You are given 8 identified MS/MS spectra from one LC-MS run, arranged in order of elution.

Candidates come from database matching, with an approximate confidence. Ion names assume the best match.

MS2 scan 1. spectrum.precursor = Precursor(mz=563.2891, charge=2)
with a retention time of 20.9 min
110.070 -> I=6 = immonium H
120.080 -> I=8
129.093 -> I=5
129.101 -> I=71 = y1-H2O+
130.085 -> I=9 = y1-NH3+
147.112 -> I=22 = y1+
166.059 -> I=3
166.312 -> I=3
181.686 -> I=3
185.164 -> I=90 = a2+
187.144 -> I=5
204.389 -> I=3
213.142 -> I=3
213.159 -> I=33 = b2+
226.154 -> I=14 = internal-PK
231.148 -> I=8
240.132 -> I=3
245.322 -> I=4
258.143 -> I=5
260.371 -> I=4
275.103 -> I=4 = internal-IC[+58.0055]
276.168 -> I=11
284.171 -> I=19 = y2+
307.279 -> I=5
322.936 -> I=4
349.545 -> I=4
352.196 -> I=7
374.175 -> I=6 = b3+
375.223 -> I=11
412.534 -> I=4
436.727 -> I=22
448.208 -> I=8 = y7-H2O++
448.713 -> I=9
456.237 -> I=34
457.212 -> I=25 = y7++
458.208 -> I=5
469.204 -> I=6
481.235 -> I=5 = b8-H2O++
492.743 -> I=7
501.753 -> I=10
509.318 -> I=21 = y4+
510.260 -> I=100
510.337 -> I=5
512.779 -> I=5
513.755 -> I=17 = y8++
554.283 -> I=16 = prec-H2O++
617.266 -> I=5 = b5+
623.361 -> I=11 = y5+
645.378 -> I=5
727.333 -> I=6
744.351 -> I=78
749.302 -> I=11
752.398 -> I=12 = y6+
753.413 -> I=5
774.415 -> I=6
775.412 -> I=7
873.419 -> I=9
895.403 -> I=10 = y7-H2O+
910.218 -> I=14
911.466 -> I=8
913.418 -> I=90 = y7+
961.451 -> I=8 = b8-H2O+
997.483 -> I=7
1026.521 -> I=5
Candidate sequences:
  VIC[+58.0055]ENPKHK 90%
Source protein: Large ribosomal subunit protein bL36 (rpmJ, A0AA41K4L5)

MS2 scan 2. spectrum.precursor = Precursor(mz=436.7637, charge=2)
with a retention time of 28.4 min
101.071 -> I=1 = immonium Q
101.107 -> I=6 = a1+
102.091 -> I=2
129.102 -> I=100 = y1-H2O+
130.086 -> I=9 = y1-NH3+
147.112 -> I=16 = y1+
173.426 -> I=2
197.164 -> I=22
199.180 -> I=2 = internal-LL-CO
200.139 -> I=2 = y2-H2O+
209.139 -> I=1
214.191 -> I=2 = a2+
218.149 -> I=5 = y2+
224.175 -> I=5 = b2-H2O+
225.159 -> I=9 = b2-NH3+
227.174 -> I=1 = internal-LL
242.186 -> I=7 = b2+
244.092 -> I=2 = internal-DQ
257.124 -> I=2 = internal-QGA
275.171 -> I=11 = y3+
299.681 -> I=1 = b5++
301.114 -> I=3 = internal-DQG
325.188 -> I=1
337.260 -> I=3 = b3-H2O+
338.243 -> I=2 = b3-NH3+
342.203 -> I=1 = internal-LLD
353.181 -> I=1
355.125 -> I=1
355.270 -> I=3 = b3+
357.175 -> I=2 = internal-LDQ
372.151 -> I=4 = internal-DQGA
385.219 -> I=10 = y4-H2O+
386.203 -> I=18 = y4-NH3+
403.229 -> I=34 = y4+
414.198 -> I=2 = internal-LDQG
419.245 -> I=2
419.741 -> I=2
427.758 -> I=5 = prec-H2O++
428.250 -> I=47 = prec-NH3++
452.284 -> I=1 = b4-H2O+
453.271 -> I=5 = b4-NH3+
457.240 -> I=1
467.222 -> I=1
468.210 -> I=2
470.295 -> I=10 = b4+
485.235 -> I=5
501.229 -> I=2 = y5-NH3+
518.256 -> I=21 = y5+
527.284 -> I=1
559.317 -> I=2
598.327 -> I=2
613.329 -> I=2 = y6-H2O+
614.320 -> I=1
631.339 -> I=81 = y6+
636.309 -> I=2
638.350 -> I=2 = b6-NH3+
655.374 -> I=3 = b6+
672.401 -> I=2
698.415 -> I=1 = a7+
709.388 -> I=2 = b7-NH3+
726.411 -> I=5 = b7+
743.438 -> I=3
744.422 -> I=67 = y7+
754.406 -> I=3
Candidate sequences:
  KLLDQGAK 99%
Intensity explained: 90%; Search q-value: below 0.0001

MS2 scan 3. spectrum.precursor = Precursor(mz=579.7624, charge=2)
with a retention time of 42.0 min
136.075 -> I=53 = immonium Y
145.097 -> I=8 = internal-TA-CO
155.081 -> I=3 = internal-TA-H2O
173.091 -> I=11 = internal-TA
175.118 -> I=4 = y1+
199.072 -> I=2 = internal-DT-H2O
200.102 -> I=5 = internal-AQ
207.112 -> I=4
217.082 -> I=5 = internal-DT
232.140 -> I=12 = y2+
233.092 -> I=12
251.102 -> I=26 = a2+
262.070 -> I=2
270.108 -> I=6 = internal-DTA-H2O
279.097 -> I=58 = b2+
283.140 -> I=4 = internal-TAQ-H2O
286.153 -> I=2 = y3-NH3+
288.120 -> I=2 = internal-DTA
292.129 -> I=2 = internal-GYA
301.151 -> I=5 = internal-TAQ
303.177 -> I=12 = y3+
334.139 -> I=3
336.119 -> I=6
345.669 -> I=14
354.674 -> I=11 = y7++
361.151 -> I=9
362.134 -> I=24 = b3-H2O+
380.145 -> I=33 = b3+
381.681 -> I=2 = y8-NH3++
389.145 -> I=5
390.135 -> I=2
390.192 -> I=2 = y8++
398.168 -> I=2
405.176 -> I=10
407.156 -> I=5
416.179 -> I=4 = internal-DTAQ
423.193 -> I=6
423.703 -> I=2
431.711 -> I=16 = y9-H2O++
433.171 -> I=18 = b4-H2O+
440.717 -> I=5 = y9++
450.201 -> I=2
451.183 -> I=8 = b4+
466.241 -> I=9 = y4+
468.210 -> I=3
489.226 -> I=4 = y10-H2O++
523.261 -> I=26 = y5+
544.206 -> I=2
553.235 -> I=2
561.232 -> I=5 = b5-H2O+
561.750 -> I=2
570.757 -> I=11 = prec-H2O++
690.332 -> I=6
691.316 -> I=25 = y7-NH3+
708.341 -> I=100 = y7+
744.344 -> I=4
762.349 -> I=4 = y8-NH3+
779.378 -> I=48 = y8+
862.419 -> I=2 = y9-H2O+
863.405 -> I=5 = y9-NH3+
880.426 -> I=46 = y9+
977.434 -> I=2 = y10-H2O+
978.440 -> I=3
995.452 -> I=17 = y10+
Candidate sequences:
  YDTAQGGYAGR 99%
Intensity explained: 86%; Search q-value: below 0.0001; Source protein: Glyceraldehyde 3-phosphate dehydrogenase, NAD binding domain protein (CLOSTASPAR_02115, C0CYN8)

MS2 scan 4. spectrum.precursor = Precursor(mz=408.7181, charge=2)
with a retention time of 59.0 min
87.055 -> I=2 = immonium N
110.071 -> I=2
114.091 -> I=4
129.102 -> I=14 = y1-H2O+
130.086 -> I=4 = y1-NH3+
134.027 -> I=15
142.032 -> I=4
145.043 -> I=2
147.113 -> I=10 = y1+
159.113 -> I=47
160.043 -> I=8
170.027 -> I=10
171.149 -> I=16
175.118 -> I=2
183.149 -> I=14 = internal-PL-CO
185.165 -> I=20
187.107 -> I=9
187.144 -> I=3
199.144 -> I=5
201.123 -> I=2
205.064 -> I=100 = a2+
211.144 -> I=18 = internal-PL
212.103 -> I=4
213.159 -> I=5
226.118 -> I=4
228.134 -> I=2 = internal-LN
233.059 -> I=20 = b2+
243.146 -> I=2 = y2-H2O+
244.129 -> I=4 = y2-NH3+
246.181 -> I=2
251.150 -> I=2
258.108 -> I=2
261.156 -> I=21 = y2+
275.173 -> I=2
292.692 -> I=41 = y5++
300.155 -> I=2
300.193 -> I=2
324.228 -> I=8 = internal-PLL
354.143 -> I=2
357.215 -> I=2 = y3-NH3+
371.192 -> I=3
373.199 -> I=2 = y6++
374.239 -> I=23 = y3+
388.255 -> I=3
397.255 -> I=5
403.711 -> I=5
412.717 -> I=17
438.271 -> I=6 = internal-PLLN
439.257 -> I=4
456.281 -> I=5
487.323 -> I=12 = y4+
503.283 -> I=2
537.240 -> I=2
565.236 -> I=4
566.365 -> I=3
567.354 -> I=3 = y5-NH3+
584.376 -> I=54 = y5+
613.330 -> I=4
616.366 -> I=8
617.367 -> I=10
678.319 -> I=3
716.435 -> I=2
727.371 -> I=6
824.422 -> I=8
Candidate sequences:
  AC[+58.0055]PLLNK 90%

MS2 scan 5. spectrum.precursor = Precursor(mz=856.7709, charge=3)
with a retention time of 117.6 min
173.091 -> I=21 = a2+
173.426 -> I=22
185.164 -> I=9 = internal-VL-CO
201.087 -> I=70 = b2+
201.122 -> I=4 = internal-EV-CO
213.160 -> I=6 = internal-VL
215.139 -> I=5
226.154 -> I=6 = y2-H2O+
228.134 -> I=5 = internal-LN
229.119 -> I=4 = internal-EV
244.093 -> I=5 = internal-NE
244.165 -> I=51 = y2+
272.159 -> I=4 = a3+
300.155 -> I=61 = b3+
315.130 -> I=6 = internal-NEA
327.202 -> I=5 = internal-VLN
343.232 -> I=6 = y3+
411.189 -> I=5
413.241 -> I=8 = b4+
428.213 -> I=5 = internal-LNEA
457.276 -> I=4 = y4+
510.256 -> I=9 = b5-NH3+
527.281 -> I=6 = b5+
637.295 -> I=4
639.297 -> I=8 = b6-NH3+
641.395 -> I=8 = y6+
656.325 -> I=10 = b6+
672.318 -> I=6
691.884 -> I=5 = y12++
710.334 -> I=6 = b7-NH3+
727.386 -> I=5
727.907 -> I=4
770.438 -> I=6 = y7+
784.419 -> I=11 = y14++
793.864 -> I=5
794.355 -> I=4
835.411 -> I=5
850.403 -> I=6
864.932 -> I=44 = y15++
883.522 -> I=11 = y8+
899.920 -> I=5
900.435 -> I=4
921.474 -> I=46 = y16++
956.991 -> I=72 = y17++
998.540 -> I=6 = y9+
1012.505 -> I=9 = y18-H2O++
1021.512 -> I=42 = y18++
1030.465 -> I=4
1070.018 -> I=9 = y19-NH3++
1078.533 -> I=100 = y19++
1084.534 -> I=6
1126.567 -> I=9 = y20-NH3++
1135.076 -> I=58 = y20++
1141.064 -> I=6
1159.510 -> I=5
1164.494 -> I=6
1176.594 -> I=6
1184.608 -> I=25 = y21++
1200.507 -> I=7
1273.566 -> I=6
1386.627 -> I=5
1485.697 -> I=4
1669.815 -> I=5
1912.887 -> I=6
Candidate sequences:
  AEVLNEALC[+58.0055]NARVEDIEALNVPK 90%
Source protein: Aminoglycoside phosphotransferase family protein (WMQ36_26795, A0ABV1DDW3)

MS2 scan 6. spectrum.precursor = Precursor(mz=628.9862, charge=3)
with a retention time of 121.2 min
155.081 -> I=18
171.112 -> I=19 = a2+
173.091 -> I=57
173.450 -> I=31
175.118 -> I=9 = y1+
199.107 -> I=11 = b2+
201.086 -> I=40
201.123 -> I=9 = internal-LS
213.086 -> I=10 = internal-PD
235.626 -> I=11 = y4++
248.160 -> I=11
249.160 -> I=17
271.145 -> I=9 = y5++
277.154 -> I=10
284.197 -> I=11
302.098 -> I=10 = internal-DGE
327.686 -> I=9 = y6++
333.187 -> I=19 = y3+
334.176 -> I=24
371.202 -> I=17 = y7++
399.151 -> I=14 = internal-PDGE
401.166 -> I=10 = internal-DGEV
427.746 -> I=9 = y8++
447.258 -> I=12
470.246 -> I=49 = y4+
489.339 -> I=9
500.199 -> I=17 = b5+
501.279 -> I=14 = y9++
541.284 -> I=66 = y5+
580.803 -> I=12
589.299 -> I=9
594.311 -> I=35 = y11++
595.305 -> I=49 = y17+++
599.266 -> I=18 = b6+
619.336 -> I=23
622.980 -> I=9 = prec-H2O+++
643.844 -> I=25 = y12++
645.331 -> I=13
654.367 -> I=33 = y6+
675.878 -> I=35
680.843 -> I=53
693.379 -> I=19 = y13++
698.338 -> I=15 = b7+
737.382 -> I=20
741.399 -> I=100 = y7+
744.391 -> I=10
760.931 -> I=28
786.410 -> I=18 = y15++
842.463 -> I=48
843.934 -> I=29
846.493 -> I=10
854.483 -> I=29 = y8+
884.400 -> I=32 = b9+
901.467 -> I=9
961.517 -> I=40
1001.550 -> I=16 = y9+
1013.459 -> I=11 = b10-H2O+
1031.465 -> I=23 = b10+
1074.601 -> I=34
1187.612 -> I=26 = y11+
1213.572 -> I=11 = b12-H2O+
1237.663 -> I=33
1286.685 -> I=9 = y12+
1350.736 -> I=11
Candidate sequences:
  TPDGEVVGEFLSIAHASR 99%
Intensity explained: 55%; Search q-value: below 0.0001; Source protein: Nuclease-associated modular DNA-binding 1 domain-containing protein (ABID13_000105, A0A3E2VFI1)

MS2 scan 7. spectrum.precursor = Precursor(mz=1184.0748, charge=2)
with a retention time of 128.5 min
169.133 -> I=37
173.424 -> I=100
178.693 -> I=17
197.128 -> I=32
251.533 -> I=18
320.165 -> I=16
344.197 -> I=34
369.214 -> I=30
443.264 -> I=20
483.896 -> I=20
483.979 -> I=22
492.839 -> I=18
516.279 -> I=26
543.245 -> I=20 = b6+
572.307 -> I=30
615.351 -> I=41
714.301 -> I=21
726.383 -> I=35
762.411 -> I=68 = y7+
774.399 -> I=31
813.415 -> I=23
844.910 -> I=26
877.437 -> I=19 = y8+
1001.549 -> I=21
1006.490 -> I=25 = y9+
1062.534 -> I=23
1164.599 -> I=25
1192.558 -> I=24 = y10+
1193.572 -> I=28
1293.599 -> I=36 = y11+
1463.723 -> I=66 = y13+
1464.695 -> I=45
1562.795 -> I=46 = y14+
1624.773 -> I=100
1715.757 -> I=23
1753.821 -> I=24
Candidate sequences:
  GVAEGEYVVGLTWEDPAANYVK 90%
Intensity explained: 26%; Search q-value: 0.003

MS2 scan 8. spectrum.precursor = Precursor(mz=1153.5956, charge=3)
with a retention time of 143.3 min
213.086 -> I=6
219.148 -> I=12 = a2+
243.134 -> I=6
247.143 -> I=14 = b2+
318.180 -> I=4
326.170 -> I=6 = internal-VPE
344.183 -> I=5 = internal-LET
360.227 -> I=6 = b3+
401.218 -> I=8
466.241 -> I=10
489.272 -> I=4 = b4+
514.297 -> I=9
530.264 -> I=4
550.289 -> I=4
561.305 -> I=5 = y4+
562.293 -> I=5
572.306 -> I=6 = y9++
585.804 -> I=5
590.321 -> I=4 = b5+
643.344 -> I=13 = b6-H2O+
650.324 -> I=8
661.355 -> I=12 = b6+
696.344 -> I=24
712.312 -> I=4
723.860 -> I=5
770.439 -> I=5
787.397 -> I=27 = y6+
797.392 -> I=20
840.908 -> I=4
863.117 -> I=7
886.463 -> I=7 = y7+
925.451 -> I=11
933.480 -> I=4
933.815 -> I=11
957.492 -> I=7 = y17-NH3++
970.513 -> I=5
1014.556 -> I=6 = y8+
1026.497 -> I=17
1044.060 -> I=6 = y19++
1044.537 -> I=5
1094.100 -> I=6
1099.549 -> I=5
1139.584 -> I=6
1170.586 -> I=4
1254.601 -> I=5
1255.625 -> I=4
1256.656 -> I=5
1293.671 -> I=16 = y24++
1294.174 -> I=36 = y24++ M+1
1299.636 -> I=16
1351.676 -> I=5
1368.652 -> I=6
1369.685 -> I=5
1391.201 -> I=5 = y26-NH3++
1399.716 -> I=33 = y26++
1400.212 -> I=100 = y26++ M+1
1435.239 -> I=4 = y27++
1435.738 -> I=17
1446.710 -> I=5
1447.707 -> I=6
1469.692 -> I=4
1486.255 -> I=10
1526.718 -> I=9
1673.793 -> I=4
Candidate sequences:
  FVLETAPDPTSDVGVAGAQAYILEKVPEWVEK 90%
Intensity explained: 52%; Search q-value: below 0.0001

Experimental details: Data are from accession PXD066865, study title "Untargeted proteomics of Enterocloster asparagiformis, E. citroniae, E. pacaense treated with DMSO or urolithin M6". Sample details: material: cell lysate; treatment: vehicle (DMSO); time: 4 h. Protease used: trypsin. Acquisition was done on Orbitrap Fusion.